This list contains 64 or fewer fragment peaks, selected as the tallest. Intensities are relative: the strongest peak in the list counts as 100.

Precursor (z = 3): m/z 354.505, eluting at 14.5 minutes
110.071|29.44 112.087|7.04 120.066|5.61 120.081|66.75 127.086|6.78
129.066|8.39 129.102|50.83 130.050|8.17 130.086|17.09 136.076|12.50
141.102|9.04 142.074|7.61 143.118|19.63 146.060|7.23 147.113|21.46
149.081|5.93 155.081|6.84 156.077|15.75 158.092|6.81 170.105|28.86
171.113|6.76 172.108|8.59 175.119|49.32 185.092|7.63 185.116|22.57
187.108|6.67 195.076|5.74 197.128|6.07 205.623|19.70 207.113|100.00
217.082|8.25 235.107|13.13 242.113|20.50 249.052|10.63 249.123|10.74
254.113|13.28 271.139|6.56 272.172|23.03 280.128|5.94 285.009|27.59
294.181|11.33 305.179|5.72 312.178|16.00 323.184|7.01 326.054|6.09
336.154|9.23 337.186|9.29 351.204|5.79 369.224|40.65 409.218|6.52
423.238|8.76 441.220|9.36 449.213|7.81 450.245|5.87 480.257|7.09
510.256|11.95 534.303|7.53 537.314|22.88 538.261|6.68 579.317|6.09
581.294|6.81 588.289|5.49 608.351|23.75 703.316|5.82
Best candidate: KETDFEHR (99%)
Elemental formula: C45H68N14O16
Calculated monoisotopic mass: 1060.4938 Da
Intensity explained: 20%
Protein: ATP-dependent 6-phosphofructokinase (PFKP, E1BCW3)
Position in protein: 856-863
Organism: Bos taurus
Measured neutral mass: 1060.493 Da
Stretches of unproven order: K1-T3
Assignments:
175.119 y1
312.178 y2
441.220 y3
588.289 y4
703.316 y5
158.092 y1-NH3
110.071 imm(H)
112.087 imm(R-NH3)
120.081 imm(F)

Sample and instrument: The sample originates from Bos taurus. Sample details: material: rod outer segment membranes. Protein digestion was performed with trypsin. Peptides were fragmented with HCD and the spectra were recorded on Orbitrap Exploris 480.